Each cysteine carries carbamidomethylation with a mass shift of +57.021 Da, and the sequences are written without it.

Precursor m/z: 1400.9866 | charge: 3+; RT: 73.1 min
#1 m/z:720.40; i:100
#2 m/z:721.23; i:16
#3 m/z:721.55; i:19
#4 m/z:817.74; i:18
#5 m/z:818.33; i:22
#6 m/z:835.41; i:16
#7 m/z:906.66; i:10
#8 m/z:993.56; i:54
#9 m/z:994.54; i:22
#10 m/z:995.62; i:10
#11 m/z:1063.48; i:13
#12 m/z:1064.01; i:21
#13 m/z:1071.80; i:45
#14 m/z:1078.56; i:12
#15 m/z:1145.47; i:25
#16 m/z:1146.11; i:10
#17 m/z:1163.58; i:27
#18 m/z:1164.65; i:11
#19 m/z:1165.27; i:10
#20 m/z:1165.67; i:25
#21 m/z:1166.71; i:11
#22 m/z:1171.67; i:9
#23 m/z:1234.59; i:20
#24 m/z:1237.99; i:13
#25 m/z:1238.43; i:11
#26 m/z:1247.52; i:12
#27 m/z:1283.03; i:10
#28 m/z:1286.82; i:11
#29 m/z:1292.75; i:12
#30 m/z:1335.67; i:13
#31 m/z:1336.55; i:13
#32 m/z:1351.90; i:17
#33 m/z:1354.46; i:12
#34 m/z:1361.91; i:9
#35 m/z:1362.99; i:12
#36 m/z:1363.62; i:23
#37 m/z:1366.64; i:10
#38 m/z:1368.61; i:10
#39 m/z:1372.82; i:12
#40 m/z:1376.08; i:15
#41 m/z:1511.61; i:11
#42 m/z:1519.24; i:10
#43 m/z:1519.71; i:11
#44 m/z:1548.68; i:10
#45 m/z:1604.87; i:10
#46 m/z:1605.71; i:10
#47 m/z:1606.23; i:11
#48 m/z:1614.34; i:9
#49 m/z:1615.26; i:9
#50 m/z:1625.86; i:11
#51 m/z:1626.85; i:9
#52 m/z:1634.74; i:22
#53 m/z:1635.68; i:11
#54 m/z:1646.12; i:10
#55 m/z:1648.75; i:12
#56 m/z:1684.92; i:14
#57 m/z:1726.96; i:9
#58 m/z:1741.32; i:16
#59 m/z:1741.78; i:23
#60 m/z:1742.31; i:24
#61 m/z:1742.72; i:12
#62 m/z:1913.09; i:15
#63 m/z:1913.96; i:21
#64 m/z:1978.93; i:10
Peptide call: VKYLGPFSGESPSYLTGEFPGDYGW[Oxidation]DTAGLSADPETFAR
P(correct): 0.30
Next best: none of these, 0.70
Ions assigned: 720.40 is y6 | 993.56 is y9 | 1071.80 is y20^2+ | 1163.58 is y11 | 1741.78 is b33^2+ | 994.54 is y9 M+1 | 1634.74 is y15-H2O | 1913.96 is b18 M+1 | 1234.59 is y12 | 721.23 is y6 M+1 | 835.41 is y7 | 1376.08 is b25^2+ | 1913.09 is b18 | 1335.67 is y13 | 1078.56 is b10 | 1648.75 is b31^2+ | 1625.86 is b15 | 1635.68 is y15-H2O M+1 | 1164.65 is y11 M+1 | 1519.71 is b28^2+ | 1548.68 is b29^2+ | 1604.87 is b30^2+ | 1165.27 is b22^2+ | 1726.96 is b16

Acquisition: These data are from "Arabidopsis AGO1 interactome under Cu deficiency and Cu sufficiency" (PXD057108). Organism of origin: Arabidopsis thaliana. The study searches for proteins interacting with ARGONAUTE 1 (AGO1) in Arabidopsis seedlings grown under copper deficiency or copper sufficiency. Twin-Strep-tagged AGO1 complexes from independent transgenic lines were affinity purified and identified by tandem MS, with a TST-GFP line as a control for nonspecific binding. Proteolytic enzyme: trypsin. The mass spectrometer used was Orbitrap Fusion, with CID as the fragmentation method. Fragments were measured at unit resolution, so match them within 0.5 m/z.